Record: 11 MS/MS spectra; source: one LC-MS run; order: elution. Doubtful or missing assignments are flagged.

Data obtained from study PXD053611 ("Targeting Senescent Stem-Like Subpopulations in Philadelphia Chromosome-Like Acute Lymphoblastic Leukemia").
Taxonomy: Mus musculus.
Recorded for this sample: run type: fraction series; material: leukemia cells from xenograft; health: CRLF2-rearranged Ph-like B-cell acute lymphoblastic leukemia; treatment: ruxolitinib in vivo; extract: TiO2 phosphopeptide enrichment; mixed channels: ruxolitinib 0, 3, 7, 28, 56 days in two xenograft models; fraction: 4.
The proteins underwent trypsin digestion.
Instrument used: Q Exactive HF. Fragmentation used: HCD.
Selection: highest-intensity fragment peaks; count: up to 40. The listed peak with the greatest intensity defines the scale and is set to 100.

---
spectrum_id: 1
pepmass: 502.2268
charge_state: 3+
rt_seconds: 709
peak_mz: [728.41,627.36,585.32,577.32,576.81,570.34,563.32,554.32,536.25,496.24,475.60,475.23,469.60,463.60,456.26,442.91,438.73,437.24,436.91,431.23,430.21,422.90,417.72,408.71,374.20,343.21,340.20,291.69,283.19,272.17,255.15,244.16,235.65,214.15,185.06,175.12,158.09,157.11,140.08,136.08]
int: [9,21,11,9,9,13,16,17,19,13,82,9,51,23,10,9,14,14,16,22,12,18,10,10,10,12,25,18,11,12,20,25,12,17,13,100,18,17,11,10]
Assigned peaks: nothing assigned
Best hit: not identified

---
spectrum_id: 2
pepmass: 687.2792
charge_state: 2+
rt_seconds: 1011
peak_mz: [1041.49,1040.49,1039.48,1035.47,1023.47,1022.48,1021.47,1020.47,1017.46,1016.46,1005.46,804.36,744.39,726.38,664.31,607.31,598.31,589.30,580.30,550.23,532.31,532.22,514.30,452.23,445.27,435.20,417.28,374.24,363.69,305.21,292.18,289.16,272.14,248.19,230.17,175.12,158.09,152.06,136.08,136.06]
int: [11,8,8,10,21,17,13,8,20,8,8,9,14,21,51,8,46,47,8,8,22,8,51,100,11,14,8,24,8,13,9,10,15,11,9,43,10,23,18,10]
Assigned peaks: y1 +R (175.12) | y2 +N (289.16) | y1-NH3 (158.09) | y2-NH3 (272.14) | b2-H3PO4 (445.27) | b3-H3PO4 (532.31) | intact tag (305.21)
Best hit: [TMTpro]-GT[Phospho]SGS[Phospho]ETNR isolated at M+1
Match probability: 20%
Could also be: [TMTpro]-GT[Phospho]SGSET[Phospho]NR isolated at M+1 (15%); [TMTpro]-GTS[Phospho]GS[Phospho]ETNR isolated at M+1 (10%); [TMTpro]-GTS[Phospho]GSET[Phospho]NR isolated at M+1 (10%)
The site of the modification is ambiguous.

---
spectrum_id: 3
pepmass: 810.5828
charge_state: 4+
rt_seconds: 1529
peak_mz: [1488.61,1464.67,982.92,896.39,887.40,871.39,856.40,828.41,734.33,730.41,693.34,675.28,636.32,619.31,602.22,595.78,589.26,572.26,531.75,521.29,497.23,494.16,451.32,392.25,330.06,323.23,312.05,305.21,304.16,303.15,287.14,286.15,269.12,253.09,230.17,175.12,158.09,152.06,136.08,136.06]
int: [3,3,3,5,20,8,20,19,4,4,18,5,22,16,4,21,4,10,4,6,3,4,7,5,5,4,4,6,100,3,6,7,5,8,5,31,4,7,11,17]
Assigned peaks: y1 +R (175.12) | y2 +E (304.16) | y5 +ISD (619.31) | y6 +D (734.33) | y7 +H (871.39) | y9++ +YR (595.78) | y14++ (896.39) | b1 +[TMTpro]-S (392.25) | b2 +E (521.29) | b3 +D (636.32) | b4 +G (693.34) | b5 +Y (856.40) | b6++ +H (497.23) | y1-NH3 (158.09) | y2-H2O (286.15) | y2-NH3 (287.14) | b7-H3PO4++ (531.75) | b8-H3PO4++ (589.26) | b10-H3PO4++ (675.28) | a5 (828.41) | internal HD (253.09) | internal HDYR (572.26) | immonium Y (136.08) | intact tag (305.21)
Best hit: [TMTpro]-SEDGYHS[Phospho]DGDYGEHDYRHDISDER isolated at M+1
Match probability: 99%
Modifications: a TMTpro tag on the N-terminus and phosphorylation on S7 | Intensity explained: 78%

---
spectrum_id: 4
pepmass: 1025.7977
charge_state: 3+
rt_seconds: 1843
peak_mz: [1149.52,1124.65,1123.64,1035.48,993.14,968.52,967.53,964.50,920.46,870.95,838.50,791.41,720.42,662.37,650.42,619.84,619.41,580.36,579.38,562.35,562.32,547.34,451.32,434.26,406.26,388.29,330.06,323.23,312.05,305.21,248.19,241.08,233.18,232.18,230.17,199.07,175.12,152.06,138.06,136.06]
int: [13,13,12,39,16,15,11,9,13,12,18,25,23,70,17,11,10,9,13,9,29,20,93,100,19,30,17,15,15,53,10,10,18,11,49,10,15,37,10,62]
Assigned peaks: y1 +K[TMTpro] (451.32) | y2 +Q (579.38) | y3 +A (650.42) | y5 +ST (838.50) | y7 +RE (1123.64) | y7++ (562.32) | y8++ +D (619.84) | b1 +[TMTpro]-E (434.26) | b2 +L (547.34) | b3 +D (662.37) | b4 +E (791.41) | b5 +E (920.46) | b6 +D (1035.48) | b7 +N (1149.52) | y2-NH3 (562.35) | a1 (406.26) | intact tag (305.21) | y7 isotope (1124.65)
Best hit: [TMTpro]-ELDEEDNSS[Phospho]SSEEDRESTAQK[TMTpro] isolated at M+2
Match probability: 30%
Could also be: [TMTpro]-ELDEEDNSSS[Phospho]SEEDRESTAQK[TMTpro] isolated at M+2 (25%); [TMTpro]-ELDEEDNSSSS[Phospho]EEDRESTAQK[TMTpro] isolated at M+2 (25%); [TMTpro]-ELDEEDNS[Phospho]SSSEEDRESTAQK[TMTpro] isolated at M+2 (15%)
The site of the modification is ambiguous.

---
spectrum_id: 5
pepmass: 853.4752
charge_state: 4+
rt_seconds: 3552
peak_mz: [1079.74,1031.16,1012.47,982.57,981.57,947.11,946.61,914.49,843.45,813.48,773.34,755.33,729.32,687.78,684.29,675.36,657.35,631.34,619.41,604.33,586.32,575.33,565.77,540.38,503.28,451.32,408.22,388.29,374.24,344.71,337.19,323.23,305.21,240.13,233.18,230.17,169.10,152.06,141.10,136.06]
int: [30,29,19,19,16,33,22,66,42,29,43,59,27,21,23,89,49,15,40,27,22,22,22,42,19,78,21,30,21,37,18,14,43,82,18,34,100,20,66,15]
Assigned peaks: y1 +K[TMTpro] (451.32) | y4 +PVK[TMTpro] (1079.74) | y4++ (540.38) | b4 (773.34) | b7 +PAA (1012.47) | y9-H3PO4++ (946.61) | b2-H3PO4 (503.28) | b3-H3PO4 (604.33) | b3-H2O (684.29) | b4-H3PO4 (675.36) | b4-H2O (755.33) | b6-H3PO4 (843.45) | b7-H3PO4 (914.49) | internal APA (240.13) | internal PAAP (337.19) | internal PAAPA (408.22) | intact tag (305.21) | y9-H3PO4++ isotope (947.11)
Best hit: [TMTpro]-S[Phospho]ETAPAAPAAPAPAEK[TMTpro]T[Phospho]PVK[TMTpro]K[TMTpro] isolated at M+2
Match probability: 90%
Modifications: a TMTpro tag on the N-terminus, phosphorylation on S1, a TMTpro tag on K16, phosphorylation on T17, a TMTpro tag on K20 and a TMTpro tag on K21 | Intensity explained: 53%

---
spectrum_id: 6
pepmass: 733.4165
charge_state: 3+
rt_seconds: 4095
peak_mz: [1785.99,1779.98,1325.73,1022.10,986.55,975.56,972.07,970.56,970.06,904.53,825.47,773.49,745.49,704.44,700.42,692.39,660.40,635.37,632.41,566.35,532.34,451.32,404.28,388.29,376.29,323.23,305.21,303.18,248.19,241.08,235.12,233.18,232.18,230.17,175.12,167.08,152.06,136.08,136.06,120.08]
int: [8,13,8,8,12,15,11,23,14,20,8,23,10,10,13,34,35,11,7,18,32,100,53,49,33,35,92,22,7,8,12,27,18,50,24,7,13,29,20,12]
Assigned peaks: y1 +K[TMTpro] (451.32) | y2 +D (566.35) | b1 +[TMTpro]-V (404.28) | b2 +Q (532.34) | b3 +Q (660.40) | b4 +L (773.49) | b5 +M (904.53) | b6 +A (975.56) | b7++ +K[TMTpro] (704.44) | y3-H3PO4 (635.37) | y4-H3PO4 (692.39) | a1 (376.29) | a3 (632.41) | a4 (745.49) | precursor-H3PO4+++ (700.42) | intact tag (305.21)
Best hit: [TMTpro]-VQQLMAK[TMTpro]GS[Phospho]DK[TMTpro] isolated at M+1
Match probability: 99%
Modifications: a TMTpro tag on the N-terminus, a TMTpro tag on K7, phosphorylation on S9 and a TMTpro tag on K11 | Intensity explained: 54%

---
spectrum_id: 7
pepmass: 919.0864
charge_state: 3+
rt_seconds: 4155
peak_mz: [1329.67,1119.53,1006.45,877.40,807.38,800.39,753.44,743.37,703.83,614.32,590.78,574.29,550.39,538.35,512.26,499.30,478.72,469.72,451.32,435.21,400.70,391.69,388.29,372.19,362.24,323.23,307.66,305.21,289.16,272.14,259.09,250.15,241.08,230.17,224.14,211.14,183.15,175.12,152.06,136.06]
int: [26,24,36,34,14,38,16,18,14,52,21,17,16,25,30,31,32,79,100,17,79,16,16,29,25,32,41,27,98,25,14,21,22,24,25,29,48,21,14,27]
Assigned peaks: y1 +R (175.12) | y2 +N (289.16) | y5 +VAD (574.29) | y8 +SSE (877.40) | y9 +E (1006.45) | y10 +I (1119.53) | y12 +PL (1329.67) | b1 +[TMTpro]-G (362.24) | b2 +H (499.30) | b2++ (250.15) | b3 +D (614.32) | b3++ (307.66) | b4 +E (743.37) | b4++ (372.19) | b5 +G (800.39) | b5++ (400.70) | y2-NH3 (272.14) | b5-H2O++ (391.69) | b6-H3PO4++ (435.21) | b7-H3PO4++ (478.72) | internal PL-CO (183.15) | internal PL (211.14) | internal EE-H2O (241.08) | internal EE (259.09) | intact tag (305.21)
Best hit: [TMTpro]-GHDEGS[Phospho]SLEEPLIESSEVADNR isolated at M+1
Match probability: 80%
Could also be: [TMTpro]-GHDEGSS[Phospho]LEEPLIESSEVADNR isolated at M+1 (20%)
The site of the modification is ambiguous.

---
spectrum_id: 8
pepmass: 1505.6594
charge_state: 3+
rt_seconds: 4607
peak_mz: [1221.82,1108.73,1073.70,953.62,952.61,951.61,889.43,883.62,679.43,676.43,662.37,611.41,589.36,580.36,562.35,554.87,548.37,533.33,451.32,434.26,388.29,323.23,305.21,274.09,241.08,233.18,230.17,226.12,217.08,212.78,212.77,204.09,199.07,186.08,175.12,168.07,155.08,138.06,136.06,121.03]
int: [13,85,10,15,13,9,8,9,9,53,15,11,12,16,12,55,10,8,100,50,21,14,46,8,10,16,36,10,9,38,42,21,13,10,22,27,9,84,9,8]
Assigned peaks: y1 +K[TMTpro] (451.32) | y2 +K[TMTpro] (883.62) | y4 +PQ (1108.73) | y4++ (554.87) | y5 +I (1221.82) | y5++ (611.41) | b1 +[TMTpro]-E (434.26) | b2 +V (533.33) | b3 +E (662.37) | intact tag (305.21)
Best hit: [TMTpro]-EVEEDS[Phospho]EDEEMS[Phospho]EDEDDSSGEEEVVIPQK[TMTpro]K[TMTpro] isolated at M+1
Match probability: 20%
Could also be: [TMTpro]-EVEEDS[Phospho]EDEEMSEDEDDS[Phospho]SGEEEVVIPQK[TMTpro]K[TMTpro] isolated at M+1 (20%); [TMTpro]-EVEEDS[Phospho]EDEEMSEDEDDSS[Phospho]GEEEVVIPQK[TMTpro]K[TMTpro] isolated at M+1 (15%)
The site of the modification is ambiguous.

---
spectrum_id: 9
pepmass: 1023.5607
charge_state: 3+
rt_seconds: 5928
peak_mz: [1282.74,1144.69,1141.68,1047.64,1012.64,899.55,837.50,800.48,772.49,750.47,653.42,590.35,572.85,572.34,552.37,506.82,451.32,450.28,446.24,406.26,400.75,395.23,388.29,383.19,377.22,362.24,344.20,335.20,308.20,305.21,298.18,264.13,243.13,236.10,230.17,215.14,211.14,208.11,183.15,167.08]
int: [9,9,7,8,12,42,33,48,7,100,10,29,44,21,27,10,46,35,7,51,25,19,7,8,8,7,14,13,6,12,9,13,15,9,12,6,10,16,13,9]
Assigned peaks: y1 +K[TMTpro] (451.32) | y2 +T (552.37) | y3 +T (653.42) | y4 +P (750.47) | y5 +S (837.50) | y7 +PL (1047.64) | y8 +P (1144.69) | y8++ (572.85) | b1 +[TMTpro]-T (406.26) | b3 +PS (590.35) | b5 +PL (800.48) | b3-H2O (572.34) | a5 (772.49) | internal PL-CO (183.15) | internal PL (211.14) | internal LE-CO (215.14) | internal LE (243.13) | internal SPL (298.18) | internal PPL (308.20) | internal PSPL (395.23) | intact tag (305.21)
Best hit: [TMTpro]-TPSPLALEDT[Phospho]VELSSPPLSPTTK[TMTpro]
Match probability: 40%
Could also be: [TMTpro]-TPSPLALEDTVELSS[Phospho]PPLSPTTK[TMTpro] (30%); [TMTpro]-TPSPLALEDTVELS[Phospho]SPPLSPTTK[TMTpro] (15%)
The site of the modification is ambiguous.

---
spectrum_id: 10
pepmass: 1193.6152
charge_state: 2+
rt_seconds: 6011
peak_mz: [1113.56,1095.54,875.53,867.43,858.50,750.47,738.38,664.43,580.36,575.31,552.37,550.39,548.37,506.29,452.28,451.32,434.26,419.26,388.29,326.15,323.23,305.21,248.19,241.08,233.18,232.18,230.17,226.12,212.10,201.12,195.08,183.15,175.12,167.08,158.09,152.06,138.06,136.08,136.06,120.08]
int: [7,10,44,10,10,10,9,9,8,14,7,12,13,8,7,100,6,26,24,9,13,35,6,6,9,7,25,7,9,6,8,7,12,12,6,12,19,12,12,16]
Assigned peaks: y1 +K[TMTpro] (451.32) | y2 +V (550.39) | y3 +N (664.43) | y5 +PN (875.53) | b1 +[TMTpro]-N (419.26) | b2 +S (506.29) | y5-NH3 (858.50) | b3-H3PO4 (575.31) | b4-H3PO4 (738.38) | b7-H3PO4 (1113.56) | internal PN (212.10) | internal PNN (326.15) | immonium F (120.08) | immonium Y (136.08) | intact tag (305.21)
Best hit: [TMTpro]-NSS[Phospho]YFVEWIPNNVK[TMTpro] isolated at M+1
Match probability: 90%
Modifications: a TMTpro tag on the N-terminus, phosphorylation on S3 and a TMTpro tag on K14 | Intensity explained: 55%

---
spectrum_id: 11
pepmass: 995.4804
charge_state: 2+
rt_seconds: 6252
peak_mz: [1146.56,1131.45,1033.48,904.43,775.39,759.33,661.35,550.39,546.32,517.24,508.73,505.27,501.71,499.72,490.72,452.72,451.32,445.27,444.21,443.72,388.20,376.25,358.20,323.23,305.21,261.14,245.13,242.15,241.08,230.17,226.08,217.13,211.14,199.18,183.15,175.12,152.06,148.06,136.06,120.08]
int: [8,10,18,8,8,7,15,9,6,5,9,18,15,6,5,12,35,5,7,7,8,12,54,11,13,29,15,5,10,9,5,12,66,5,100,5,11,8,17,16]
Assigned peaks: y1 +E (148.06) | y2 +L (261.14) | y3 +P (358.20) | y4 +F (505.27) | b1 +[TMTpro]-A (376.25) | b4 +S[Phospho]TD (759.33) | b7 +NEE (1131.45) | b2-H3PO4 (445.27) | b3-H3PO4 (546.32) | b4-H3PO4 (661.35) | b5-H3PO4 (775.39) | b6-H3PO4 (904.43) | b7-H3PO4 (1033.48) | b8-H3PO4 (1146.56) | immonium F (120.08) | intact tag (305.21)
Best hit: [TMTpro]-AS[Phospho]TDNEELLQFPLE
Match probability: 70%
Could also be: [TMTpro]-AST[Phospho]DNEELLQFPLE (15%)
The site of the modification is ambiguous.